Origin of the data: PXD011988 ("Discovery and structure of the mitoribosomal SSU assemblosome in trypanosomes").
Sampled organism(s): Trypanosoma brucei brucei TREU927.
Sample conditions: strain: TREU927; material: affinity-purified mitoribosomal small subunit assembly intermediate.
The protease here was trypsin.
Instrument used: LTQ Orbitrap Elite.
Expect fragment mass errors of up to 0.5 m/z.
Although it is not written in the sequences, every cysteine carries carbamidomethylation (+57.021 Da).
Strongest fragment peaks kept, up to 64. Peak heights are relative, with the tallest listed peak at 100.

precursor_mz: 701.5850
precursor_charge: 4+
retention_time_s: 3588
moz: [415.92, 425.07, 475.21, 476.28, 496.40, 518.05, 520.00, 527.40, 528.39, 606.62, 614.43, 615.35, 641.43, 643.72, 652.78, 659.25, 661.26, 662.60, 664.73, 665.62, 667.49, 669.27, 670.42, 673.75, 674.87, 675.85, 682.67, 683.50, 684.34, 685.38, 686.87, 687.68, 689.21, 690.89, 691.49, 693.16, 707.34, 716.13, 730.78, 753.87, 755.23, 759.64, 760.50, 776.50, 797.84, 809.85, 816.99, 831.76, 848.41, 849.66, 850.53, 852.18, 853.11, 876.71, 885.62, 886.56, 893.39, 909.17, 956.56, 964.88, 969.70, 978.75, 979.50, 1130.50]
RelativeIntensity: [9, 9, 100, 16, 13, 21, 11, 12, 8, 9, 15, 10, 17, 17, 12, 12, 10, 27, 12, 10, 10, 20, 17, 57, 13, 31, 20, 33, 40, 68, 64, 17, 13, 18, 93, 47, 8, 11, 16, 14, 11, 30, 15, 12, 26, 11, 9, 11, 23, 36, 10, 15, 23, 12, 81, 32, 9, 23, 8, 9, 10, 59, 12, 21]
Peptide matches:
1. GPN[+0.9840]GASAGVGAQHSQCFAAWYASIPGLK, less likely
2. GPNGASAGVGAQHSQ[+0.9840]CFAAWYASIPGLK, less likely
3. GPNGASAGVGAQ[+0.9840]HSQCFAAWYASIPGLK, less likely
The site of the modification is ambiguous.
Identified fragments for the first candidate:
  885.62 b19²⁺
  685.38 y7
  978.75 b20²⁺
  849.66 b18²⁺ or y15²⁺
  662.60 y12²⁺
  848.41 y8
  614.43 y6
  527.40 y5